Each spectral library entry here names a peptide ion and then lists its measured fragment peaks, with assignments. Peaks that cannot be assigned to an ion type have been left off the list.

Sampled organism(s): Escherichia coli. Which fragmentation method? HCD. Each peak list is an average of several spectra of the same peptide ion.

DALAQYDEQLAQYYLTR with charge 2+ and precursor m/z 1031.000
159.08(385) = a2,
175.12(557) = y1,
187.07(701) = b2,
200.10(429) = internal AQ,
215.14(126) = internal LT,
245.08(179) = internal DE,
259.14(137) = y2-NH3,
264.13(134) = internal QY-CO,
272.16(146) = a3,
276.17(283) = y2,
279.10(152) = internal YD,
292.13(122) = internal QY,
300.16(999) = b3,
353.18(123) = b4-H2O,
363.17(142) = internal AQY,
371.19(354) = b4,
373.13(135) = internal DEQ,
389.25(294) = y3,
552.31(339) = y4,
715.38(341) = y5,
843.44(315) = y6,
914.47(648) = y7,
1027.56(353) = y8,
1155.62(283) = y9,
1284.65(394) = y10,
1399.68(506) = y11,
1562.75(542) = y12,
1690.80(154) = y13,
1761.84(125) = y14
Chance of being right: 99%

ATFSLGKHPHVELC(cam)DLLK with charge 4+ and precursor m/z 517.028
145.10(471) = a2,
147.11(829) = y1,
173.09(356) = b2,
612.32(417) = y10(2+),
643.84(997) = b12-H2O(2+),
644.34(999) = b12-H2O(2+) iso1,
648.34(368) = y5,
761.42(353) = y6,
773.41(515) = y13(2+),
829.95(301) = y14(2+),
873.47(571) = y15(2+),
890.47(323) = y7,
1223.65(566) = y10
Chance of being right: 99%

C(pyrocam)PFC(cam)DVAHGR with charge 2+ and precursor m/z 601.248
110.07(457) = immonium H,
112.09(58) = immonium R-NH3,
120.08(999) = immonium F,
133.04(321) = immonium C(cam),
143.12(193) = internal VA-CO,
158.09(91) = y1-NH3,
171.11(112) = internal VA,
175.12(453) = y1,
195.09(60) = internal HG,
209.10(114) = internal AH,
213.07(645) = a2,
232.14(464) = y2,
241.06(510) = b2,
276.07(195) = internal C(cam)D,
352.17(147) = y3-NH3,
360.14(56) = a3,
369.20(378) = y3,
375.13(42) = internal C(cam)DV,
388.13(193) = b3,
405.16(102) = internal PFC(cam),
407.68(47) = y7(2+),
423.13(55) = internal FC(cam)D,
423.21(107) = y4-NH3,
440.24(603) = y4,
539.31(470) = y5,
637.31(67) = y6-NH3,
654.33(448) = y6,
663.19(96) = b5,
797.34(63) = y7-NH3,
814.36(313) = y7,
961.43(159) = y8
Chance of being right: 99%

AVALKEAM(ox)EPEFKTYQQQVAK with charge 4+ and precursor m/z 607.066
171.11(999) = b2,
218.15(258) = y2,
242.15(225) = b3,
691.01(252) = y17(3+),
733.89(410) = y12(2+),
752.39(351) = y19(3+),
785.40(212) = y20(3+),
789.40(271) = y13-H2O(2+),
864.46(214) = y7,
907.46(219) = y15(2+),
948.48(280) = y8-NH3,
949.49(328) = y8-NH3 iso1,
965.51(470) = y8,
971.97(322) = y16(2+),
972.46(423) = y16(2+) iso1
Chance of being right: 99%

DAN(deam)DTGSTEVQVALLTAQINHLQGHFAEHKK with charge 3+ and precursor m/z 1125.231
231.06(171) = internal N(deam)D,
302.10(169) = b3,
314.10(98) = internal N(deam)DT-H2O,
332.11(211) = internal N(deam)DT,
412.27(287) = y3,
417.12(250) = b4,
500.16(129) = b5-H2O,
518.17(242) = b5,
541.31(95) = y4,
557.18(110) = b6-H2O,
575.20(141) = b6,
612.35(139) = y5,
644.22(138) = b7-H2O,
662.23(138) = b7,
745.26(102) = b8-H2O,
759.42(147) = y6,
874.30(157) = b9-H2O,
879.47(194) = y15(2+),
892.32(140) = b9,
896.47(92) = y7,
929.99(462) = y16(2+),
953.50(265) = y8,
973.37(93) = b10-H2O,
986.53(489) = y17(2+),
991.38(135) = b10,
1043.07(418) = y18(2+),
1063.55(95) = y9-H2O,
1064.54(106) = y9-H2O iso1,
1070.08(132) = y19-NH3(2+),
1078.59(999) = y19(2+),
1081.56(203) = y9,
1128.12(640) = y20(2+),
1183.65(455) = y21-NH3(2+),
1192.16(883) = y21(2+),
1194.64(183) = y10,
1233.18(148) = y22-NH3(2+),
1241.70(736) = y22(2+),
1297.70(167) = y23-NH3(2+),
1306.22(496) = y23(2+),
1331.70(171) = y11,
1356.73(644) = y24(2+),
1391.74(111) = y25-NH3(2+),
1400.25(367) = y25(2+),
1419.76(96) = y26-H2O(2+),
1420.26(195) = y26-NH3(2+),
1428.76(721) = y26(2+),
1445.74(267) = y12,
1470.78(150) = y27-NH3(2+),
1479.29(472) = y27(2+),
1558.83(149) = y13,
1686.88(117) = y14,
1757.92(145) = y15,
1858.97(230) = y16,
1972.06(126) = y17
Chance of being right: 99%